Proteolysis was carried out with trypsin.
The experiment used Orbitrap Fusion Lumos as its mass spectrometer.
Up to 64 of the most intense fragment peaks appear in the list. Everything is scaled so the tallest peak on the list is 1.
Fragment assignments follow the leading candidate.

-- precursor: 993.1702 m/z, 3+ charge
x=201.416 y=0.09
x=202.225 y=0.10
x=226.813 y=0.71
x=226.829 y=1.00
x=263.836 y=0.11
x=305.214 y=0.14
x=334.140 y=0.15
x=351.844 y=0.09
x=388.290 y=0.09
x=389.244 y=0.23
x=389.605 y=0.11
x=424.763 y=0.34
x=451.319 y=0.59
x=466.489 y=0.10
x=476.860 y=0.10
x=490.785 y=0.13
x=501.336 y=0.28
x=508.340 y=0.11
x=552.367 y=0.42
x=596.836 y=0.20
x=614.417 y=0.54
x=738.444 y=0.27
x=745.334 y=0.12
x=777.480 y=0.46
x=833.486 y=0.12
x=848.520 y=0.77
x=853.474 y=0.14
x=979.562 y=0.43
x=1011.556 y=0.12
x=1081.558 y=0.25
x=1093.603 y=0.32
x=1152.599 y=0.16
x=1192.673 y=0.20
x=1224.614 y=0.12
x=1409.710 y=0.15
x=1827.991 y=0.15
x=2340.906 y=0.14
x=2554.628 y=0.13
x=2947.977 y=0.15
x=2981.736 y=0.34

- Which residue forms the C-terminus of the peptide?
  K, that is, lysine.

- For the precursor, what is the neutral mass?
  Using (m/z − 1.00728) × 3, the mass is 2976.489 Da.

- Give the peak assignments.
  * 848.520 = b5
* 451.319 = y1
* 614.417 = b3
* 777.480 = b4
* 979.562 = b6
* 552.367 = y2
* 1093.603 = b7
* 501.336 = b2
* 738.444 = y3
* 1081.558 = y7
* 1192.673 = b8
* 1152.599 = y8
* 334.140 = internal ADF
* 305.214 = cleaved tag
* 853.474 = y4

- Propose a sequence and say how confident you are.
  [TMTpro]-PVLYAMNVNDADFAAGGNDWTK[TMTpro] [firm]

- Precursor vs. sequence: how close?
  The error is -1.7 ppm, given a calculated m/z of 993.1718.

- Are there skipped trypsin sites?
  No missed sites.

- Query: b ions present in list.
  b2, b3, b4, b5, b6, b7 and b8.